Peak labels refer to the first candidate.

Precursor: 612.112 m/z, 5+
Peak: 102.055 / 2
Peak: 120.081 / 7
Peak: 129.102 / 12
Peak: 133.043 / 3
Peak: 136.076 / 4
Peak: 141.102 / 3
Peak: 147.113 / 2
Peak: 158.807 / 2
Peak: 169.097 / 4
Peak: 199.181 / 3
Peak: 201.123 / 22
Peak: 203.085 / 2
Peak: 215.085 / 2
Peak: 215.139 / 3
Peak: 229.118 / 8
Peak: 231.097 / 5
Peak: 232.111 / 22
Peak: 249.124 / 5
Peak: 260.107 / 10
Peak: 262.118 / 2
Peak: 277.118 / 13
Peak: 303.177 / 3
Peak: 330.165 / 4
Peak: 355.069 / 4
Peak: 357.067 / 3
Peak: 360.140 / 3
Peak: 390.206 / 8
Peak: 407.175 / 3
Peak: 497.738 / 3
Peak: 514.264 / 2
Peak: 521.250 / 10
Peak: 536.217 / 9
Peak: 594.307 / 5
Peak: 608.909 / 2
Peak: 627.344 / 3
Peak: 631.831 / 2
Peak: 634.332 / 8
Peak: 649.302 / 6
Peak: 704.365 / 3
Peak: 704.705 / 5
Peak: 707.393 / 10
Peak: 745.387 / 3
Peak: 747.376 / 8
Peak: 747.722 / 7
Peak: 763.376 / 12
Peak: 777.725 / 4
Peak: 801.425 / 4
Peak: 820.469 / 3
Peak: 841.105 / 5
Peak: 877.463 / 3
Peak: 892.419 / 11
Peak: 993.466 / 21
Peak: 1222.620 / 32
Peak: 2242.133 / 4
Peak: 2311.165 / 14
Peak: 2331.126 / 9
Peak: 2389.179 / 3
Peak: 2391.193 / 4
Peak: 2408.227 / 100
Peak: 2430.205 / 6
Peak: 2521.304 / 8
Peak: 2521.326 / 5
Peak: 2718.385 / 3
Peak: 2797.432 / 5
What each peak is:
y22: 2408.23
a2: 232.11
int(IS): 201.12
y21: 2311.17
int(FE): 277.12
y1-H2O: 129.10
b2: 260.11
y7: 707.39
b4: 536.22
y23: 2521.30
y20+++: 747.38
int(VE): 229.12
imm(F): 120.08
b5: 649.30
y6: 594.31
y19+++ isotope: 704.71
y23+++: 841.11
int(FE-CO): 249.12
y25: 2797.43
int(PA): 169.10
y22-NH3: 2391.19
y16++: 877.46
a1: 133.04
y19+++: 704.37
y8: 820.47
b3: 407.18
int(PA-CO): 141.10
imm(E): 102.06
y1: 147.11
Best candidate: C[Carbamidomethyl]VFELPAENDKPHDVEIN[Deamidated]KIISTTASK
Reliability: 65%
Next best: C[Carbamidomethyl]VFELPAEN[Deamidated]DKPHDVEINKIISTTASK [10%]
Precursor neutral mass: 3055.524 Da

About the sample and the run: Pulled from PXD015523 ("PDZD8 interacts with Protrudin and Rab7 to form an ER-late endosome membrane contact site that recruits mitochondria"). The biological material was derived from Homo sapiens. Recorded for this sample: strain: HCT116; material: cells; treatment: DSP crosslinking; extract: immunoprecipitation, on-bead tryptic digest. The digesting enzyme was trypsin. Source instrument: Q Exactive Plus. Peaks come from MaxQuant's processed lists, in which most multiply charged fragments are given as 1+.